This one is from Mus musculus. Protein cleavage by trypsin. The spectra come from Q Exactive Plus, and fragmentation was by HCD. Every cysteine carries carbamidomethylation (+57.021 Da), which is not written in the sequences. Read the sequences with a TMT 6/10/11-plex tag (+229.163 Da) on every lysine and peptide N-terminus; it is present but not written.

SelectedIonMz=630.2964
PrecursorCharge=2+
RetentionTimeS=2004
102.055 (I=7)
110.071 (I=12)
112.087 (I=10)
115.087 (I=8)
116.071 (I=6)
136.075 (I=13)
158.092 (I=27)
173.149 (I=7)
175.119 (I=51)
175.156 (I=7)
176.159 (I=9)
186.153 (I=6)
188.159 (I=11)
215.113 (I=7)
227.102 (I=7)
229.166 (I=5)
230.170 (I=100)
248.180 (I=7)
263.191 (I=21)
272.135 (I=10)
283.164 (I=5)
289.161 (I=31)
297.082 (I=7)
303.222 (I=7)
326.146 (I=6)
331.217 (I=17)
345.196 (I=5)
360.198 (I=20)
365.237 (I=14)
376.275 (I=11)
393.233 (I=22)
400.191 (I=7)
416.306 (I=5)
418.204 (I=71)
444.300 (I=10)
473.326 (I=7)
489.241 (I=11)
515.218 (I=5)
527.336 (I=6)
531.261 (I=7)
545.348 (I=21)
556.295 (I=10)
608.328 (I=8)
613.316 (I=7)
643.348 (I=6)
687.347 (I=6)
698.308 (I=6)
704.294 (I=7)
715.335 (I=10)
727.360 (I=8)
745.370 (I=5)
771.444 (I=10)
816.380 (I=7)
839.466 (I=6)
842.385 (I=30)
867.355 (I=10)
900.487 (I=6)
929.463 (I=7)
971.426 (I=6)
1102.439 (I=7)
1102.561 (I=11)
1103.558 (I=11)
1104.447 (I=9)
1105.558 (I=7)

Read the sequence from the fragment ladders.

The precursor at m/z 630.2964, charge 2+, has a neutral mass of 1258.578 Da.

In the y series, reading runs from the C-terminus and begins at water plus a proton (19.018):
y1 175.119: +156.101 = R
y(n) 289.161: +114.042 = perhaps N, or G + G
y(n) 418.204: +129.043 = E
y(n) 704.294: +286.090 = residues left unassigned
y(n) 867.355: +163.061 = Y
Beyond the last y ion, up to the whole peptide (MH+): 392.23 = Y with the terminal +229.16

b ladder, starting at 1.007 for a proton, read from the N-terminus:
b1 393.233: +392.226 = Y with the terminal +229.16
b2 556.295: +163.062 = Y
b3 613.316: +57.021 = G
b(n) 727.360: +114.044 = perhaps N, or G + G
b(n) 842.385: +115.025 = perhaps D
b(n) 971.426: +129.041 = E
Delta (MH+ - H2O - last b): 270.15 = perhaps N + R (order unknown)

So far the sequence reads YYG{114.044}{115.025}E{114.042}R, with masses in place of the unread parts.

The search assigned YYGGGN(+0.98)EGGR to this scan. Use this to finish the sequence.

114.044 = GG (calculated 114.043)
115.025 = N(+0.98) (calculated 115.027)
114.042 = GG (calculated 114.043)
Peptide mass: 1258.578 Da (calculated).

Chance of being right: 99%
Peak identities:
175.12 y(1)
289.16 y(3)
418.20 y(4)
704.29 y(8)
867.36 y(9)
393.23 b(1)
556.30 b(2)
613.32 b(3)
727.36 b(5)
842.39 b(6)
971.43 b(7)
158.09 y(1)-NH3
215.11 y(2)-NH3
272.14 y(3)-NH3
400.19 y(4)-H2O
515.22 y(5)-H2O
365.24 a(1)
102.06 E immonium
112.09 R-NH3 immonium
136.08 Y immonium
230.17 intact tag